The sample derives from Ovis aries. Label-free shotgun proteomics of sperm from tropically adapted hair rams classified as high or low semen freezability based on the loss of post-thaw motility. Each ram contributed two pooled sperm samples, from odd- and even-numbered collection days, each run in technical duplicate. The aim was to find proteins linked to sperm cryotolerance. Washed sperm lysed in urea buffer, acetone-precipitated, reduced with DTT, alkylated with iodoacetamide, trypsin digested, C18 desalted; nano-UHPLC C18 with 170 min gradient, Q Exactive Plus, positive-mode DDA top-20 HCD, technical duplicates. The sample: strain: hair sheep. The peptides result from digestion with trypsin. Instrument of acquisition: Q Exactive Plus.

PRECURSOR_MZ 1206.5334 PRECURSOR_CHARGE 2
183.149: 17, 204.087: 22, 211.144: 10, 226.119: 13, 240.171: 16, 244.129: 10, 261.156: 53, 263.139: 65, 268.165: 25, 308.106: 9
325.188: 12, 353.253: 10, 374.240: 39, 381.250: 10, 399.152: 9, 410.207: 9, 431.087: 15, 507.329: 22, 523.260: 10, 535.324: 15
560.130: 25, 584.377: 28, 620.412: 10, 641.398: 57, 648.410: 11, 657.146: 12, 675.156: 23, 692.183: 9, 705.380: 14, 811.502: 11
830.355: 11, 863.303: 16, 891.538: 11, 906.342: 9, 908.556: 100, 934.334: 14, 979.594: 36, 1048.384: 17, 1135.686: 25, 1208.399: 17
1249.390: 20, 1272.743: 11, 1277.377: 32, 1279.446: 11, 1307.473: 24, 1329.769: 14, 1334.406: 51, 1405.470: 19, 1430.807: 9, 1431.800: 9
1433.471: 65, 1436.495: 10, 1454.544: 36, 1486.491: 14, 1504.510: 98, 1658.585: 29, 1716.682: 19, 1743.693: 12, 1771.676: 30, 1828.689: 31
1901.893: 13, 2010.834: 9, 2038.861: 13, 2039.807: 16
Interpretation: C[+39.9949]GDDEDC[+57.0215]FTGHGVAPGIGPIINK, moderate
Marked peaks:
261.156,y2
374.240,y3
584.377,y5
641.398,y6
811.502,y8
908.556,y9
979.594,y10
1135.686,y12
1272.743,y13
1329.769,y14
1430.807,y15
431.087,b4
560.130,b5
675.156,b6
1277.377,b11
1334.406,b12
1433.471,b13
1504.510,b14
1658.585,b16
1771.676,b17
1828.689,b18
244.129,y2-NH3
891.538,y9-NH3
657.146,b6-H2O
1486.491,b14-H2O
1249.390,a11
1405.470,a13
183.149,internal PI-CO
211.144,internal PI
226.119,internal APG
268.165,internal VAP
308.106,internal C[+57.0215]F
325.188,internal GVAP
381.250,internal IGPI
535.324,internal PGIGPI
1431.800,y15 M+1